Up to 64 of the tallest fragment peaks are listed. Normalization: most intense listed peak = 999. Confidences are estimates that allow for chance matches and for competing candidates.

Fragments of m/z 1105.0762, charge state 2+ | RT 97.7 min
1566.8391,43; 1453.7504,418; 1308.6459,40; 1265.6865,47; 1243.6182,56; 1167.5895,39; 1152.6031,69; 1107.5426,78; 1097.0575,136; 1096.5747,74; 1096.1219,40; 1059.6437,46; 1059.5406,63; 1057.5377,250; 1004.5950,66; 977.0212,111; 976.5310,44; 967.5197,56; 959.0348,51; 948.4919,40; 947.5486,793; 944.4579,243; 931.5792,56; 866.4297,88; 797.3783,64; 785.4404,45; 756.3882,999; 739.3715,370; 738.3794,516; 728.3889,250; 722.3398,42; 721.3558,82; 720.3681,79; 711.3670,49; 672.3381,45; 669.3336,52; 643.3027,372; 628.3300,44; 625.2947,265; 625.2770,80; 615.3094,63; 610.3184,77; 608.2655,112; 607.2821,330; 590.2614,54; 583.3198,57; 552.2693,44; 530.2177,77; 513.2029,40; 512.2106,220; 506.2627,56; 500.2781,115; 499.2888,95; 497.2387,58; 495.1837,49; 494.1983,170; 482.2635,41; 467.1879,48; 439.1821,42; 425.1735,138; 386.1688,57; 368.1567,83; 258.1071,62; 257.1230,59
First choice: EQQGSLLPLWLFQYEMVK (high)
PTMs: none
Chemical formula: C104H157N23O28S
Theoretical neutral mass: 2208.1289 Da
Backbone bonds with an ion: 11 of 17
Precursor neutral mass: 2208.138 Da
Residues the ladder does not order: E1-Q2, G4-S5, P8-L9, E15-K18
Marked peaks: 257.1230 is int QQ | 258.1071 is b2 | 368.1567 is b3-H2O | 386.1688 is b3 | 425.1735 is b4-H2O | 506.2627 is y4 | 512.2106 is b5-H2O | 530.2177 is b5 | 615.3094 is a6 | 625.2947 is b6-H2O | 643.3027 is b6 | 669.3336 is y5 | 728.3889 is a7 | 738.3794 is b7-H2O | 756.3882 is b7 | 797.3783 is y6 | 944.4579 is y7 | 967.5197 is y16-H2O 2+ | 976.5310 is y16 2+ | 1057.5377 is y8 | 1152.6031 is b10 | 1243.6182 is y9 | 1265.6865 is b11 | 1453.7504 is y11 | 1566.8391 is y12

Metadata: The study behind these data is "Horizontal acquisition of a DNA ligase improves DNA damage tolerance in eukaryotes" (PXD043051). The material is from Adineta vaga. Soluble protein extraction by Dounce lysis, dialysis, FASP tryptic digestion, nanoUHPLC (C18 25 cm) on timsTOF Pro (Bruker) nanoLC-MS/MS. Recorded for this sample: material: whole animal soluble protein extract. The protease here was trypsin. Tandem mass spectra were obtained on timsTOF Pro.